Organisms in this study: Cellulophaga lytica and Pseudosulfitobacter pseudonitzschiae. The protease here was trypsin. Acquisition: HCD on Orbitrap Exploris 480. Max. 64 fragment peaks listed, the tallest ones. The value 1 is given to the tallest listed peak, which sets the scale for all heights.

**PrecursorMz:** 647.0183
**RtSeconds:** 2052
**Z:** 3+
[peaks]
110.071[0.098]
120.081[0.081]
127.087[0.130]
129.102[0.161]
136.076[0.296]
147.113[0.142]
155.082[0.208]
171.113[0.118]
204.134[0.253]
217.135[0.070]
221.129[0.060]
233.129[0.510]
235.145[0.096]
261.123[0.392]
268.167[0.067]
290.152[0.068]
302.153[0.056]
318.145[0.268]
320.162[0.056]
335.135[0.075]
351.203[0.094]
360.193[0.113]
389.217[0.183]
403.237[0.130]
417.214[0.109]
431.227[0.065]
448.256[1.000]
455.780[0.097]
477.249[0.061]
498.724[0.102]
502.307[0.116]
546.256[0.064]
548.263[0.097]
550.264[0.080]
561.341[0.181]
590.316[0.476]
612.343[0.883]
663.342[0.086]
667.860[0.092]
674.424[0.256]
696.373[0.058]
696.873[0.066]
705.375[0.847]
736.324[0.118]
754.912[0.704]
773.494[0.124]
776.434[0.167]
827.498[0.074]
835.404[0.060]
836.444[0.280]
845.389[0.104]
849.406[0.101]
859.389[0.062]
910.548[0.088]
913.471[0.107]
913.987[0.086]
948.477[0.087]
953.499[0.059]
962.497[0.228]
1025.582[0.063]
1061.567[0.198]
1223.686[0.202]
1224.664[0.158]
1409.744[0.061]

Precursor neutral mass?
That works out to 1938.033 Da: (m/z − 1.00728) × 3.

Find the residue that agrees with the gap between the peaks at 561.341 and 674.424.
The spacing of 113.083 matches leucine or isoleucine (L/I), whose residue mass is 113.084.

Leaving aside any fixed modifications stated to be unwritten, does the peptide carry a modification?
No, there is none to report.

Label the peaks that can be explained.
- 110.071: Imm-H
- 120.081: Imm-F
- 127.087: internal-GP-CO
- 129.102: y1-H2O
- 136.076: Imm-Y
- 147.113: y1
- 155.082: internal-GP
- 171.113: b2
- 204.134: y2
- 233.129: internal-PY-CO
- 261.123: internal-PY
- 268.167: b3
- 302.153: internal-PFG
- 318.145: internal-GPY
- 320.162: internal-YVG
- 351.203: y3
- 360.193: internal-PYV
- 403.237: a4
- 417.214: internal-GPYV
- 431.227: b4
- 448.256: y4
- 455.780: y8²⁺
- 546.256: internal-PYVGE
- 550.264: internal-PTDHV
- 561.341: y5
- 590.316: y16³⁺
- 612.343: y11²⁺
- 663.342: internal-PTDHVI
- 667.860: y12-H2O²⁺
- 674.424: y6
- 696.373: y13-H2O²⁺
- 696.873: y13-H2O²⁺ iso1
- 705.375: y13²⁺
- 754.912: y14²⁺
- 773.494: y7
- 836.444: y15²⁺
- 910.548: y8
- 913.471: y17²⁺
- 1025.582: y9
- 1223.686: y11
- 1409.744: y13

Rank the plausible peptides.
{"LGPYVGEPTDHVIIPFGK": "99%"}